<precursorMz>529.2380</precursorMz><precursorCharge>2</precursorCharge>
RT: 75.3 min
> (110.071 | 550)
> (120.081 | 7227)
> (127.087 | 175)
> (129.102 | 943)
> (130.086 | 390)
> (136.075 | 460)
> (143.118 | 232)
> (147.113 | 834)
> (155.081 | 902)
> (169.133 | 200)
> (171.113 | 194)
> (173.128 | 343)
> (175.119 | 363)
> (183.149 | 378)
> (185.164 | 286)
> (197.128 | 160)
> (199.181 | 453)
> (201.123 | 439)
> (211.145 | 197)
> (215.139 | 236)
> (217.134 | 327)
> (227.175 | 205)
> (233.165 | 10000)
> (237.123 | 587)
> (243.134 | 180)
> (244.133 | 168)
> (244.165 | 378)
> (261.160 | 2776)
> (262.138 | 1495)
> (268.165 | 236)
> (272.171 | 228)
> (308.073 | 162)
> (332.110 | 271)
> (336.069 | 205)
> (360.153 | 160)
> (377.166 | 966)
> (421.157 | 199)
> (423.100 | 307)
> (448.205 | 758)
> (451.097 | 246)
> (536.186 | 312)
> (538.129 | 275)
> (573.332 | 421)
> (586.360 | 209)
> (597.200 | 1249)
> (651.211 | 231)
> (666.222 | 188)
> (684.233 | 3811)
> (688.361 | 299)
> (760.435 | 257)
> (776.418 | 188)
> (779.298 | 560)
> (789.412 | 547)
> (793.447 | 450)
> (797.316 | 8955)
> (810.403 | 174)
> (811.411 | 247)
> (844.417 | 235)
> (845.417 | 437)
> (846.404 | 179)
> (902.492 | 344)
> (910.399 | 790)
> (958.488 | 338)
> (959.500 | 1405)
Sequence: FILSC[+45.9877]ADDK (99%)
Mods: methylthio (MMTS) blocking on C5 | Explained intensity: 76% | Bonds covered: 8 of 8 | Protein: Platelet-activating factor acetylhydrolase IB subunit alpha (Pafah1b1, P63004) | Residues whose order the peaks leave open: none
Peak annotations:
120.081,Imm-F
129.102,y1-H2O
130.086,y1-NH3
147.113,y1
173.128,int. LS-CO
199.181,int. IL-CO
201.123,int. LS
227.175,int. IL
233.165,a2
261.160,b2
262.138,y2
308.073,int. SC[+45.9877]A
336.069,int. C[+45.9877]AD
377.166,y3
421.157,int. LSC[+45.9877]A
423.100,int. SC[+45.9877]AD
448.205,y4
451.097,int. C[+45.9877]ADD
597.200,y5
666.222,y6-H2O
684.233,y6
779.298,y7-H2O
797.316,y7
910.399,y8

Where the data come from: This sample is of Rattus norvegicus origin. The sample: strain: BXH6 recombinant inbred; material: liver; genotype: Tuft1 nonsense mutant. Cleavage enzyme: trypsin. Run on Orbitrap Exploris 480, fragmented with HCD.